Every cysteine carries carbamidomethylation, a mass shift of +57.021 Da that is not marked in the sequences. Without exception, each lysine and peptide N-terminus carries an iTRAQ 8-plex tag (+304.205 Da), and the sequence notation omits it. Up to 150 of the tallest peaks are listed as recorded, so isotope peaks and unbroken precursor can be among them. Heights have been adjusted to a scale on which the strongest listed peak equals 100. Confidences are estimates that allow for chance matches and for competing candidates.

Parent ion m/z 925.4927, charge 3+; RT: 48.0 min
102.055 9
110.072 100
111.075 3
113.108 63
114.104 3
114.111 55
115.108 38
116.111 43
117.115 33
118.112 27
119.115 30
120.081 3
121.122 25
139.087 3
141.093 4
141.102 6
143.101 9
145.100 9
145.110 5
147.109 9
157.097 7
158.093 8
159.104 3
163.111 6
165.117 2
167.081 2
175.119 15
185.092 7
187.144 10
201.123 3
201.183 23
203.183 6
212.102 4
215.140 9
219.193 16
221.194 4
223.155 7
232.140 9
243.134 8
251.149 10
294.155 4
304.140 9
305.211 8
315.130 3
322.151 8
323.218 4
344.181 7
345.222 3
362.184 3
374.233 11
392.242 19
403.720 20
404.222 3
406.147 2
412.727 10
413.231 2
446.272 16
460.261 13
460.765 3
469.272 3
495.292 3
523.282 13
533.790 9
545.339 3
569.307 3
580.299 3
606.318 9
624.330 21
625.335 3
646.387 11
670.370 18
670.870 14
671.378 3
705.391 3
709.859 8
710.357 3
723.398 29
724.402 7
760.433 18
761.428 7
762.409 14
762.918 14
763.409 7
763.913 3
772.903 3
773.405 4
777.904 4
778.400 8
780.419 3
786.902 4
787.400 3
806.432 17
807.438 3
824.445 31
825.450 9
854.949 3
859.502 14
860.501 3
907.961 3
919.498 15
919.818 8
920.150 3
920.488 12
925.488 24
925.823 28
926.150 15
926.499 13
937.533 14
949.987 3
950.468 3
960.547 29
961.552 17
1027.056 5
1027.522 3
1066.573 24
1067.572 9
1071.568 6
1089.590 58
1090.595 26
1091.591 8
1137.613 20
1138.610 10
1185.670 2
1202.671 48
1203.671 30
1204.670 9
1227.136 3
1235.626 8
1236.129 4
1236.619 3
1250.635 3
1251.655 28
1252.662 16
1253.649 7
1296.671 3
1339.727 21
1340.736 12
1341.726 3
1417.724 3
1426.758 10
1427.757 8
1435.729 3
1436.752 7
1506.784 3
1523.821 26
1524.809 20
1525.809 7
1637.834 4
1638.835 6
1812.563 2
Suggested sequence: SMTVTLEANPSHLETVNTVTLGR (99%)
Elemental formula: C111[13C]7H200N33[15N]O40S
Error: -0.9 ppm
Explained intensity: 81%
Observed mass: 2773.456 Da
Interpreted peaks:
102.055  E immonium
110.072  H immonium
111.075  H immonium 13C
113.108  reporter ion
114.104  reporter ion
114.111  reporter ion
115.108  reporter ion
116.111  reporter ion
117.115  reporter ion
118.112  reporter ion
119.115  reporter ion
121.122  reporter ion
157.097  int PS-CO
158.093  y1-NH3
167.081  int PS-H2O
175.119  y1
185.092  int PS
187.144  int TL-CO
201.123  int TV
212.102  int NP
215.140  int TL
223.155  int HL-CO
232.140  y2
243.134  int LE
251.149  int HL
304.140  int PSH-H2O
305.211  intact tag
315.130  int EAN
322.151  int PSH
344.181  int TLE
345.222  y3
392.242  b1
446.272  y4
495.292  a2
523.282  b2
545.339  y5
606.318  b3-H2O
624.330  b3
625.335  b3 13C
646.387  y6
670.370  y12^2
670.870  y12^2 13C
705.391  b4-H2O
723.398  b4
724.402  b4 13C
760.433  y7
762.409  y14^2
762.918  y14^2 13C
777.904  b12-H2O^2
778.400  b12-NH3^2
786.902  b12^2
787.400  b12^2 13C
806.432  b5-H2O
807.438  b5-H2O 13C
824.445  b5
825.450  b5 13C
854.949  y16^2
859.502  y8
860.501  y8 13C
907.961  b14^2
919.498  precursor-H2O^3
919.818  precursor-NH3^3
920.150  precursor-NH3^3 13C
925.488  precursor^3
925.823  precursor^3 13C
926.150  precursor^3 13C2
937.533  b6
949.987  b15-NH3^2
960.547  y9
961.552  y9 13C
1066.573  b7
1067.572  b7 13C
1071.568  y10-H2O
1089.590  y10
1090.595  y10 13C
1091.591  y10 13C2
1137.613  b8
1138.610  b8 13C
1202.671  y11
1203.671  y11 13C
1204.670  y11 13C2
1251.655  b9
1252.662  b9 13C
1339.727  y12
1340.736  y12 13C
1417.724  b11-H2O
1426.758  y13
1427.757  y13 13C
1435.729  b11
1506.784  y14-NH3
1523.821  y14
1637.834  y15
1638.835  y15 13C

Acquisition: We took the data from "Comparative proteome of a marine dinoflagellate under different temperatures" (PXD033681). Organism(s): Prorocentrum donghaiense. Digestion enzyme: trypsin. Instrument used: Q Exactive. Fragmentation used: HCD.